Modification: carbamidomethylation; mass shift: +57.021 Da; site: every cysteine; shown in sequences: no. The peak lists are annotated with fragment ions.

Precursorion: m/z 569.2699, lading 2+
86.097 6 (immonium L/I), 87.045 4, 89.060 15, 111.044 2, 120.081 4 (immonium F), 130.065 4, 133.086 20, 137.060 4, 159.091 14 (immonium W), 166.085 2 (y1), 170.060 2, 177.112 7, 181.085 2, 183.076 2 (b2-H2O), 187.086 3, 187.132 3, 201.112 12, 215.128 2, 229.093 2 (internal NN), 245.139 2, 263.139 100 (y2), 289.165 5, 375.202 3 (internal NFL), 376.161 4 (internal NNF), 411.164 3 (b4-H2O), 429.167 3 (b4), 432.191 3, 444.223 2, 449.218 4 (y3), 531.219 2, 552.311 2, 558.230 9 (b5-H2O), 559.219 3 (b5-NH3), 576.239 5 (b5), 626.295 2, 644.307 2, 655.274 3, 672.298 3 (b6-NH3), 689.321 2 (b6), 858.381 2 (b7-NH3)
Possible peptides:
1. EANNFLWPF: 99%
Mods: none
Molecular formula: C56H72N12O14
Calculated mass: 1136.5291 Da
Precursor mass error: -3.4 ppm
Matched intensity: 62%
Bonds covered: 5 of 8
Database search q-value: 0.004
Peptide ends: one end was not made by the enzyme

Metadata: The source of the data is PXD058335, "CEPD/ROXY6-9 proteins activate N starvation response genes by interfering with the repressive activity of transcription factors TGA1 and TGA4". Sample from Arabidopsis thaliana. The sample: strain: Col-0; material: root; treatment: biotin 150 µM, 1 h; extract: streptavidin pull-down of biotinylated proteins. Cleavage enzyme: trypsin. Instrument for these spectra: Q Exactive HF. Note that fragments of known charge are reported as if singly charged.